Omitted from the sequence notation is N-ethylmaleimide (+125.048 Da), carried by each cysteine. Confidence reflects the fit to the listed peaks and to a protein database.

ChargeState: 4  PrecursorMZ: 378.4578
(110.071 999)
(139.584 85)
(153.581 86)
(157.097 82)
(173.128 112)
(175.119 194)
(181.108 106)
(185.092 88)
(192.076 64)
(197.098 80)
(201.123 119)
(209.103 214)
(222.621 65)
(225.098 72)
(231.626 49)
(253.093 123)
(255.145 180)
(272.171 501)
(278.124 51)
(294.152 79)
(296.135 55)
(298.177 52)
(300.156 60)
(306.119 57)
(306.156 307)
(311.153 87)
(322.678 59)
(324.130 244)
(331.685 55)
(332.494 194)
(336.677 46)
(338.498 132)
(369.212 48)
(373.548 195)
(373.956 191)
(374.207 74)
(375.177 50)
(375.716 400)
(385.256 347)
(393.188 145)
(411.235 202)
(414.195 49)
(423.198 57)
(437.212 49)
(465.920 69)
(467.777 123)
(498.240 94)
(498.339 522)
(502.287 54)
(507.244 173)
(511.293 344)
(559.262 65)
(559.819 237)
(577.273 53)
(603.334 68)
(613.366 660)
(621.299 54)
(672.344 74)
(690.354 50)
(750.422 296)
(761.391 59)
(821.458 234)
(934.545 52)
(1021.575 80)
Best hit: PAHSPSLAHDLLPR
Estimated confidence: 99%
Competing matches: n/a
Formula: C67H107N21O19
Monoisotopic mass: 1509.8052 Da
Precursor mass error: -2.1 ppm
Explained intensity: 90%
Backbone bonds with an ion: 11 of 13
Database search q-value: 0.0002
Precursor neutral mass: 1509.802 Da
Ions assigned: 110.071 is immonium H, 153.581 is b_3++, 157.097 is int(SP-CO), 173.128 is int(SL-CO), 175.119 is y_1, 181.108 is int(AH-CO), 185.092 is int(SP), 197.098 is b_4++, 201.123 is int(SL), 209.103 is int(AH), 225.098 is int(HS), 253.093 is int(HD), 255.145 is y_2-NH3, 272.171 is y_2, 278.124 is int(AHS-H2O), 296.135 is int(AHS), 298.177 is int(PSL), 300.156 is b_9+++, 306.156 is b_3, 324.130 is int(AHD), 336.677 is b_7-H2O++, 338.498 is b_10+++, 369.212 is int(PSLA), 373.548 is y_10+++, 373.956 is p-H2O++++, 374.207 is p-H2O++++ 13C, 375.177 is b_4-H2O, 375.716 is y_6++, 385.256 is y_3, 393.188 is b_4, 411.235 is y_7++, 437.212 is int(LAHD), 467.777 is y_8++, 498.240 is b_10-H2O++, 498.339 is y_4, 502.287 is y_9-H2O++, 507.244 is b_10++, 511.293 is y_9++, 559.262 is b_6-H2O, 559.819 is y_10++, 577.273 is b_6, 603.334 is y_11++, 613.366 is y_5, 621.299 is int(PSLAHD), 672.344 is b_7-H2O, 690.354 is b_7, 750.422 is y_6, 761.391 is b_8, 821.458 is y_7, 934.545 is y_8, 1021.575 is y_9

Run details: Species in the dataset: Yarrowia lipolytica and Rhodotorula toruloides. The sample: strain: IFO0880; material: cells; method: label-free data-dependent acquisition, Orbitrap Fusion Lumos. The digestion used trypsin. Acquired with HCD fragmentation.